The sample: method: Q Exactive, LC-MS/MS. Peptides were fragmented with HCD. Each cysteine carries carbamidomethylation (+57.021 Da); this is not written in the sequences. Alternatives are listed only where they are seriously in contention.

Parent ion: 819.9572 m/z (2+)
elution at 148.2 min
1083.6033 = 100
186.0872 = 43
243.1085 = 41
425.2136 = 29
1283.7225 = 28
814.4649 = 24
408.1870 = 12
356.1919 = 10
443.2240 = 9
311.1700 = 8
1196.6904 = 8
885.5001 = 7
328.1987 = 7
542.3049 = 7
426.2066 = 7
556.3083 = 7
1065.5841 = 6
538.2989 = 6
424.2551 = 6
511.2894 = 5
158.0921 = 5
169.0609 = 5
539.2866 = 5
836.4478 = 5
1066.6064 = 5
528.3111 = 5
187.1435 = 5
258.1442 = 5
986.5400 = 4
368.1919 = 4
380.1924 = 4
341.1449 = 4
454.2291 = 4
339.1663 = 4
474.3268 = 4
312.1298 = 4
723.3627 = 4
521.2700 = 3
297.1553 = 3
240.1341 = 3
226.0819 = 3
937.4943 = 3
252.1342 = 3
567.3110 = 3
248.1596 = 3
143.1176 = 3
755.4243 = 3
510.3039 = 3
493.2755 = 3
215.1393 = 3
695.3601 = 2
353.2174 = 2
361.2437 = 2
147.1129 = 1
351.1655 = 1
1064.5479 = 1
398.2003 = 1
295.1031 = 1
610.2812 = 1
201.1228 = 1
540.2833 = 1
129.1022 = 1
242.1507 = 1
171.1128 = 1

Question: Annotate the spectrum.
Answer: 129.1022 y1-18 | 143.1176 internal GI-28 | 147.1129 y1 | 158.0921 a2 | 169.0609 b2-17 | 171.1128 internal GI | 186.0872 b2 | 187.1435 internal LT-28 | 201.1228 internal IS | 215.1393 internal LT | 226.0819 b3-17 | 240.1341 internal GIS-18 | 242.1507 internal AGI | 243.1085 b3 | 248.1596 y2 | 258.1442 internal GIS | 328.1987 a4 | 339.1663 b4-17 | 341.1449 internal PNE | 356.1919 b4 | 361.2437 y3 | 425.2136 b5-18 | 443.2240 b5 | 454.2291 internal PNEL | 474.3268 y4 | 528.3111 a6 | 538.2989 b6-18 | 539.2866 b6-17 | 542.3049 y10(2+) | 556.3083 b6 | 567.3110 internal PNELL | 610.2812 internal PTAPNE | 814.4649 y7 | 885.5001 y8 | 1065.5841 y10-18 | 1083.6033 y10 | 1196.6904 y11 | 1283.7225 y12

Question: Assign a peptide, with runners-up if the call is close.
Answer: NAGISLPTAPNELLTK
Estimated probability: 99%

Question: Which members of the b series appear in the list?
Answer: b2, b3, b4, b5 and b6.

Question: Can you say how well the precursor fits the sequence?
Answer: The expected m/z is 819.9567, making the error +0.6 ppm.

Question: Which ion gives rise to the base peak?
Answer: The annotation at m/z 1083.6033 is y10, which stands for the last 10 residues (PTAPNELLTK), charge 1+.

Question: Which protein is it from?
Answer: Retinol dehydrogenase 16 (RDH16, O75452), residues 112 to 127.